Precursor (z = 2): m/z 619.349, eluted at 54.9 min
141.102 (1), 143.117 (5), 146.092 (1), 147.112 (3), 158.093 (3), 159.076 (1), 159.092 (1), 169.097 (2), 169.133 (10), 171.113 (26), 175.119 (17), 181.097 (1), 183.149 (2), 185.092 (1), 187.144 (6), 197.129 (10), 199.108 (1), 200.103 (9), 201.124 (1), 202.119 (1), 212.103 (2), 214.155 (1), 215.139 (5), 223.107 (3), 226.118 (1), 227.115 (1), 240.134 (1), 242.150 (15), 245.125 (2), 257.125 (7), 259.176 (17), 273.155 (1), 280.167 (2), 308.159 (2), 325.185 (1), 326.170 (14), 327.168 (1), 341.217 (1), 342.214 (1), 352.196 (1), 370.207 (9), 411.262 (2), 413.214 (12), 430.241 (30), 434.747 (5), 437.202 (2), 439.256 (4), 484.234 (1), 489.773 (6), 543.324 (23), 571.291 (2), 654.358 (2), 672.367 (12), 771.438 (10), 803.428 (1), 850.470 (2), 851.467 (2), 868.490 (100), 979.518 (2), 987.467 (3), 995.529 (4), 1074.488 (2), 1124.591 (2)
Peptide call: IGAQPVEIPASR
Conf.: 0.99
Also possible: none close
Modified residues: none; Formula: C54H92N16O17; Monoisotopic mass: 1236.6826 Da; Matched intensity: 83%; Cleavages seen: 8 of 11; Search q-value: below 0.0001
Peak identities:
mz,ion
175.12,y1
430.24,y4
543.32,y5
672.37,y6
771.44,y7
868.49,y8
434.75,y8^2
171.11,b2
242.15,b3
370.21,b4
158.09,y1-NH3
245.13,y2-NH3
413.21,y4-NH3
654.36,y6-H2O
850.47,y8-H2O
851.47,y8-NH3
979.52,y9-NH3
489.77,y9-H2O^2
352.20,b4-H2O
143.12,a2
214.16,a3
342.21,a4
141.10,internal-PA-CO
159.08,internal-AS
169.10,internal-PA
169.13,internal-PV-CO
197.13,internal-PV
200.10,internal-AQ
226.12,internal-QP
257.13,internal-GAQ
308.16,internal-PVE-H2O
325.19,internal-QPV
326.17,internal-PVE
439.26,internal-PVEI

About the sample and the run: The analysed material came from Equus caballus. Plasma lysed in Na2CO3 with inhibitors, sonicated, urea/thiourea denatured, reduced (DTT), alkylated (iodoacetamide), Lys-C/trypsin digested, lipids precipitated with formic acid, desalted; processed in batches of 12; LC-MS/MS on Orbitrap (Exactive Plus / Exploris 480). Proteolysis: trypsin. Peptide fragmentation: HCD.